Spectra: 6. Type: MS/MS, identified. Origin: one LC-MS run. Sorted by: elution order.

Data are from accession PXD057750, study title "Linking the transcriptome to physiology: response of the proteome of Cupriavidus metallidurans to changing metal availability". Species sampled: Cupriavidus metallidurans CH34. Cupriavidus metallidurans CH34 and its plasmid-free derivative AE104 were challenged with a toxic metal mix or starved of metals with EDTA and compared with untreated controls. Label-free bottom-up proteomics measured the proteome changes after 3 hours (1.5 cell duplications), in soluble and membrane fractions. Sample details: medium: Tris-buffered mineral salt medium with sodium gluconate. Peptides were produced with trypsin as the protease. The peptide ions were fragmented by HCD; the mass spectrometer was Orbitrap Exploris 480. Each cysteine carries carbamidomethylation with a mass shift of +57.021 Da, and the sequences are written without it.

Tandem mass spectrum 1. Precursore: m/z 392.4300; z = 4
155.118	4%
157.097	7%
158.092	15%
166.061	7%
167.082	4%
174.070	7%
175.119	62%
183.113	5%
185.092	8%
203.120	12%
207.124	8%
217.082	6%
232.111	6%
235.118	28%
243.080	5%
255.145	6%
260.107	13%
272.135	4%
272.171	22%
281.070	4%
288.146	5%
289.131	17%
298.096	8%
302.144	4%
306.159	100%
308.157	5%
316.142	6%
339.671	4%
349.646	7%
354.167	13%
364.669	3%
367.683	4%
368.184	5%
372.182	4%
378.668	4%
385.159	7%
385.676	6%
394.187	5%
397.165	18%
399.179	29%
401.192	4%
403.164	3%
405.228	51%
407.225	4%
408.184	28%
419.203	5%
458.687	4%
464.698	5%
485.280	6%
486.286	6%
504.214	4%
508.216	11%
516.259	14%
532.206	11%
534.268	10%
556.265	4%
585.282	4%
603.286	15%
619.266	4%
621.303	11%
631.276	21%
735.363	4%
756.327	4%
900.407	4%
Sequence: VCHPHPSMSEVMR
Assignment confidence: 99%
Mass error: +0.5 ppm; Explained intensity: 74%; Taxon: Cupriavidus metallidurans; Order taken from the database: V1-C2, P4-H5
Identified fragments: 175.119 y(1) +R | 306.159 y(2) +M | 405.228 y(3) +V | 203.120 y(3)++ | 534.268 y(4) +E | 621.303 y(5) +S | 260.107 b(2) +VC | 397.165 b(3) +H | 631.276 b(5) +PH | 316.142 b(5)++ | 364.669 b(6)++ +P | 408.184 b(7)++ +S | 158.092 y(1)-NH3 | 289.131 y(2)-NH3 | 516.259 y(4)-H2O | 603.286 y(5)-H2O | 399.179 b(7)-H2O++ | 464.698 b(8)-H2O++ | 508.216 b(9)-H2O++ | 232.111 a(2) | 157.097 PS-CO internal | 167.082 PS-H2O internal | 185.092 PS internal | 207.124 HP-CO internal | 217.082 SE internal | 235.118 HP internal | 298.096 CH internal | 403.164 PSMS internal | 419.203 PHPS internal | 532.206 CHPH internal

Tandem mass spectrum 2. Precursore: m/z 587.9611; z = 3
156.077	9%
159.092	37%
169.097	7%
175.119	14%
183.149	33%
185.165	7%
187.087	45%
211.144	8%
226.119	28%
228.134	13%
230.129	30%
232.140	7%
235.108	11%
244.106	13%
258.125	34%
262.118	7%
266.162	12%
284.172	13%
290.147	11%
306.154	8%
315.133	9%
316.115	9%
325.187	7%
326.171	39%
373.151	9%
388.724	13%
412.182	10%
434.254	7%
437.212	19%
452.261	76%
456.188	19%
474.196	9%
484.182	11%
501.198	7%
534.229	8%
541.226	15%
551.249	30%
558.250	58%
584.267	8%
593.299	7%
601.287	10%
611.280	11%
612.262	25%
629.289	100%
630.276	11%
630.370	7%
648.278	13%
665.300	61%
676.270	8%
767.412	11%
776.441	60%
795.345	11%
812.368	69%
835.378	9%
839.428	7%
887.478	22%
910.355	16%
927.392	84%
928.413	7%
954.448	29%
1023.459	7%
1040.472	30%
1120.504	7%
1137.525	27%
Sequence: AWEEGWVQPQVPAHK
Assignment confidence: 90%
Mass error: -1.1 ppm; Explained intensity: 25%; Taxon: Cupriavidus metallidurans; Order taken from the database: A1-W2, E3-Q8, P9-V11, P12-A13, H14-K15
Identified fragments: 284.172 y(2) +HK | 452.261 y(4) +PA | 776.441 y(7) +PQV | 388.724 y(7)++ | 258.125 b(2) +AW | 266.162 y(2)-H2O | 434.254 y(4)-H2O | 887.478 y(8)-NH3 | 230.129 a(2) | 306.154 PAH internal | 316.115 EEG internal | 325.187 VQP internal | 373.151 EGW internal | 159.092 imm(W)

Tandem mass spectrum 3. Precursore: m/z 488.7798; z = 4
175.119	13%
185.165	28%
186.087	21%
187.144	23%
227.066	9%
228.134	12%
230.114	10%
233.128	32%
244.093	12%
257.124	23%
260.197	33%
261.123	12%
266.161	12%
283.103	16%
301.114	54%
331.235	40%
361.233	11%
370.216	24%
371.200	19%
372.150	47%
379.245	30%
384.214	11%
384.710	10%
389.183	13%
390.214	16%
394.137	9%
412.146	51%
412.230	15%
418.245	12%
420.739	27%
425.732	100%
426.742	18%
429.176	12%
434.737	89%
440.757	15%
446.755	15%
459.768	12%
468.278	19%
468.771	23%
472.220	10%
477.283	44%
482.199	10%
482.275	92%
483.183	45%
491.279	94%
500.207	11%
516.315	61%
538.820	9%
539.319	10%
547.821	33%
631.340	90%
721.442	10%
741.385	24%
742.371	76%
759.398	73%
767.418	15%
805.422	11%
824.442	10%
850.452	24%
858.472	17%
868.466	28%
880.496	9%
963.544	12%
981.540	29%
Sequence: HKIPYGATLLVQDGQAIK
Assignment confidence: 99%
Mass error: +0.5 ppm; Explained intensity: 70%; Taxon: Cupriavidus metallidurans; Order taken from the database: H1-K2, P4-A7, G14-Q15, I17-K18
Identified fragments: 260.197 y(2) +IK | 331.235 y(3) +A | 516.315 y(5) +GQ | 631.340 y(6) +D | 759.398 y(7) +Q | 858.472 y(8) +V | 266.161 b(2) +HK | 379.245 b(3) +I | 767.418 b(7) | 384.214 b(7)++ | 868.466 b(8) +T | 434.737 b(8)++ | 491.279 b(9)++ +L | 547.821 b(10)++ +L | 741.385 y(7)-H2O | 742.371 y(7)-NH3 | 371.200 y(7)-H2O++ | 361.233 b(3)-H2O | 850.452 b(8)-H2O | 425.732 b(8)-H2O++ | 963.544 b(9)-H2O | 482.275 b(9)-H2O++ | 538.820 b(10)-H2O++ | 186.087 GQ internal | 228.134 VQ internal | 230.114 GAT internal | 233.128 PY-CO internal | 244.093 QD internal | 257.124 GQA internal | 261.123 PY internal | 301.114 QDG internal | 372.150 DGQA internal | 389.183 PYGA internal | 429.176 QDGQ internal | 539.319 b(10)-H2O++ 13C

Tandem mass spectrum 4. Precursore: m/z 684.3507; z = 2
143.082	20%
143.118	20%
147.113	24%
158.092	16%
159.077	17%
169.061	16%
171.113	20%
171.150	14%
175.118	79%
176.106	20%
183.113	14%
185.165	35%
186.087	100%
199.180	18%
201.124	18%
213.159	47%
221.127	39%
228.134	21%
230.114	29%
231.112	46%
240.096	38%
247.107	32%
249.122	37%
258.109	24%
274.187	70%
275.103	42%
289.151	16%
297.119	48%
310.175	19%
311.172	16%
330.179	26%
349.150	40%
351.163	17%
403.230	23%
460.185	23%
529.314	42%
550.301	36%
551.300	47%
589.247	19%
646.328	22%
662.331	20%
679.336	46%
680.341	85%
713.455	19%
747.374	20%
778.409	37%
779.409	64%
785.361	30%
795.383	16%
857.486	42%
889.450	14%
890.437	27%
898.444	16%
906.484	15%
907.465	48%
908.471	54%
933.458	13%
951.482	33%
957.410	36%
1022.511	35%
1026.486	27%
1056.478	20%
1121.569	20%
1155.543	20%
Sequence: IVVVFNDDAYGR
Assignment confidence: 90%
Mass error: -0.9 ppm; Explained intensity: 13%; Taxon: Cupriavidus metallidurans; Order taken from the database: I1-V2, F5-G11
Identified fragments: 175.118 y(1) +R | 957.410 y(8) | 1056.478 y(9) +V | 1155.543 y(10) +V | 213.159 b(2) +IV | 158.092 y(1)-NH3 | 185.165 a(2)

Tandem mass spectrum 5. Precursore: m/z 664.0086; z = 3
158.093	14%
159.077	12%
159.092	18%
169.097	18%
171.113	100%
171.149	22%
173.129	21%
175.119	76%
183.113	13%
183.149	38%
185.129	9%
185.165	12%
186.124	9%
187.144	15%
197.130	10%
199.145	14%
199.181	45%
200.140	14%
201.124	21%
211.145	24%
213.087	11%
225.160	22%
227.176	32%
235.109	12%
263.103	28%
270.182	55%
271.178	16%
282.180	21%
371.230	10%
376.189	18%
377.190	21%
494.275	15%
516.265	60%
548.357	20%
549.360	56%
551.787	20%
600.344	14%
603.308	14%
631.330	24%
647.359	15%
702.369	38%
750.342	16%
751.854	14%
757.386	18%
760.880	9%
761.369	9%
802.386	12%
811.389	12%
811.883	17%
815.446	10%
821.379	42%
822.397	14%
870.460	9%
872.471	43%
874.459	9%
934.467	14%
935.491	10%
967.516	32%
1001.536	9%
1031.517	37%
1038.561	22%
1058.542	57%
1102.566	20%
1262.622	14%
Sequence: VAVVTGGGSGFGEGIAHTFAR
Assignment confidence: 99%
Mass error: -1.4 ppm; Explained intensity: 35%; Taxon: Cupriavidus metallidurans; Order taken from the database: V1-A2, G6-S9, G12-E13, T18-A20
Identified fragments: 175.119 y(1) +R | 494.275 y(4) +TFA | 631.330 y(5) +H | 702.369 y(6) +A | 815.446 y(7) +I | 872.471 y(8) +G | 1058.542 y(10) +GE | 603.308 y(11)++ +F | 1262.622 y(12) +G | 760.880 y(16)++ | 811.389 y(17)++ +T | 171.113 b(2) +VA | 270.182 b(3) +V | 158.093 y(1)-NH3 | 751.854 y(16)-H2O++ | 802.386 y(17)-H2O++ | 371.230 AVVT internal

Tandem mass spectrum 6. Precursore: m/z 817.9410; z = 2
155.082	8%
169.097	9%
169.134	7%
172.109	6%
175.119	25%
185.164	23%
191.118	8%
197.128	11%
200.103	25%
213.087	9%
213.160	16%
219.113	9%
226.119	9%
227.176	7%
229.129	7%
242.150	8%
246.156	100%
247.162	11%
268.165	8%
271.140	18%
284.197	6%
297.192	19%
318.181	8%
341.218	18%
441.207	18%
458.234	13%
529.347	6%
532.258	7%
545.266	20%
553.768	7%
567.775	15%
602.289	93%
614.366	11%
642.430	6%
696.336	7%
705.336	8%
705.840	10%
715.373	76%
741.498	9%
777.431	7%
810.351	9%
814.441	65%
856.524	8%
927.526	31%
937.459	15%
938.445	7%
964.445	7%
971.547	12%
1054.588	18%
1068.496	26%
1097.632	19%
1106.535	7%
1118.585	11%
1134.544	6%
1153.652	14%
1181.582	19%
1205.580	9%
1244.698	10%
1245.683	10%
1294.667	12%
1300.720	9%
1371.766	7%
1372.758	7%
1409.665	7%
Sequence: VIQLLMCYPSLAAR
Assignment confidence: 99%
Mass error: -0.6 ppm; Explained intensity: 28%; Taxon: Cupriavidus metallidurans; Order taken from the database: V1-I2, S10-A12
Identified fragments: 175.119 y(1) +R | 246.156 y(2) +A | 614.366 y(6) | 777.431 y(7) +Y | 937.459 y(8) +C | 1068.496 y(9) +M | 1181.582 y(10) +L | 1294.667 y(11) +L | 213.160 b(2) +VI | 341.218 b(3) +Q | 1118.585 b(9) | 229.129 y(2)-NH3 | 185.164 a(2)
Further peaks fit a co-eluting peptide: VPAKPDEDGPGAAFGLLVLGSPDAR [z=3] - 197.128 b(2) | 268.165 b(3) | 458.234 y(4) | 545.266 y(5) | 602.289 y(6) | 715.373 y(7) | 814.441 y(8) | 927.526 y(9) | 1097.632 y(11) | 1134.544 b(12) | 1205.580 b(13) | 1244.698 y(12) | 1409.665 b(15)